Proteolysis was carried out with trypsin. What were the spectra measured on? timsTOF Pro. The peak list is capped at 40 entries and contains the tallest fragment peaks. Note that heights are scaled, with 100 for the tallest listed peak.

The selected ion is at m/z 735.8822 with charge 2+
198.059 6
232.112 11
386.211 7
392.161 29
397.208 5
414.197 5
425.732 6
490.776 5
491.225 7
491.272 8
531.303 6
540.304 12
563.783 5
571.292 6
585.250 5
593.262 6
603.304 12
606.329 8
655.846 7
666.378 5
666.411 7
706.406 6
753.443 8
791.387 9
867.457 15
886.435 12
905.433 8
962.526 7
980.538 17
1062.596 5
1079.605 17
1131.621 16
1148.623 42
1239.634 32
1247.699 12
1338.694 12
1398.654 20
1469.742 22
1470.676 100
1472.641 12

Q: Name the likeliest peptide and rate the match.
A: ENGIKPIDLVC(+57.02)VN
Match probability: 0.99

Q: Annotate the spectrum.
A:
y3: 392.161
y4: 491.225
b4: 414.197
b8: 867.457
b9: 980.538
b9^2: 490.776
b10: 1079.605
b10^2: 540.304
b11: 1239.634
b12: 1338.694
b9-H2O: 962.526
b10-NH3: 1062.596
b10-H2O^2: 531.303

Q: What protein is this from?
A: Bifunctional purine biosynthesis protein PurH (purH, B2URE6), residues 90 to 102.

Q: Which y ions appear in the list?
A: y3 and y4.

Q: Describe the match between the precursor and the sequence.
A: Computed m/z 735.8847, giving -3.4 ppm error.

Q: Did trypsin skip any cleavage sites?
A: It has none.